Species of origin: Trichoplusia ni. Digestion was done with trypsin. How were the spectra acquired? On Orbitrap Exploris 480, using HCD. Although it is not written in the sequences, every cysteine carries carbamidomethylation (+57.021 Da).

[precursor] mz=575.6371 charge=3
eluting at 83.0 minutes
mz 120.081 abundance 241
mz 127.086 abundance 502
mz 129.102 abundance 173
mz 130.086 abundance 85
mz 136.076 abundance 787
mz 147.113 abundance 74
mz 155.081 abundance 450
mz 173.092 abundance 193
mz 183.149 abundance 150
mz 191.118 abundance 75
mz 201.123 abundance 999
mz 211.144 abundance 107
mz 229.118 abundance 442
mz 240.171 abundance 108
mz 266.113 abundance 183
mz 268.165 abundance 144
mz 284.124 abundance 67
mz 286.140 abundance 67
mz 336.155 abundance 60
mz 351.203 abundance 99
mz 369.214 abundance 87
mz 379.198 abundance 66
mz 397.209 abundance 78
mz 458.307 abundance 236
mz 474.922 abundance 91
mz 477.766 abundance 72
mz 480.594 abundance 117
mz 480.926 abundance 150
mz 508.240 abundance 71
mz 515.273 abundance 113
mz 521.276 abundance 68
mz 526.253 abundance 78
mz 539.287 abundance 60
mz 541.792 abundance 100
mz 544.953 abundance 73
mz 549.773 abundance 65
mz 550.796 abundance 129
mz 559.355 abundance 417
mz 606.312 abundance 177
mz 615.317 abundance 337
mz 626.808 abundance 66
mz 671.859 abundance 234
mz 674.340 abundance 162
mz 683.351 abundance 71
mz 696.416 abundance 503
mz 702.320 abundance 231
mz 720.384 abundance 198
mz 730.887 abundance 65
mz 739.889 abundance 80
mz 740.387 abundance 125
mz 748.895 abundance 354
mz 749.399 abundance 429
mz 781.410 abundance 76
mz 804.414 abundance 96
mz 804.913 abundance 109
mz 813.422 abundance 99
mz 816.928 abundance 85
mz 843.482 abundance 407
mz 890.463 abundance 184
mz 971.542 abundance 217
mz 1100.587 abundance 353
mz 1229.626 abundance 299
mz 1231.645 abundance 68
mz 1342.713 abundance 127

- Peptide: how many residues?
  Its length is 15 residues.

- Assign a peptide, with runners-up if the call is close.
  #1 VEGPLEEQFHTGRLL (99%)

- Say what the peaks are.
  458.31 (y4) | 559.36 (y5) | 696.42 (y6) | 843.48 (y7) | 971.54 (y8) | 1100.59 (y9) | 550.80 (y9++) | 1229.63 (y10) | 615.32 (y10++) | 1342.71 (y11) | 671.86 (y11++) | 720.38 (y12++) | 480.59 (y12+++) | 748.90 (y13++) | 813.42 (y14++) | 229.12 (b2) | 286.14 (b3) | 477.77 (y8-NH3++) | 541.79 (y9-H2O++) | 606.31 (y10-H2O++) | 739.89 (y13-H2O++) | 740.39 (y13-NH3++) | 804.41 (y14-H2O++) | 201.12 (a2) | 127.09 (int(GP-CO)) | 155.08 (int(GP)) | 183.15 (int(PL-CO)) | 211.14 (int(PL)) | 266.11 (int(EGP-H2O)) | 268.17 (int(GPL)) | 284.12 (int(EGP)) | 397.21 (int(EGPL)) | 120.08 (immonium F) | 480.93 (y12+++ isotope) | 749.40 (y13++ isotope) | 804.91 (y14-H2O++ isotope)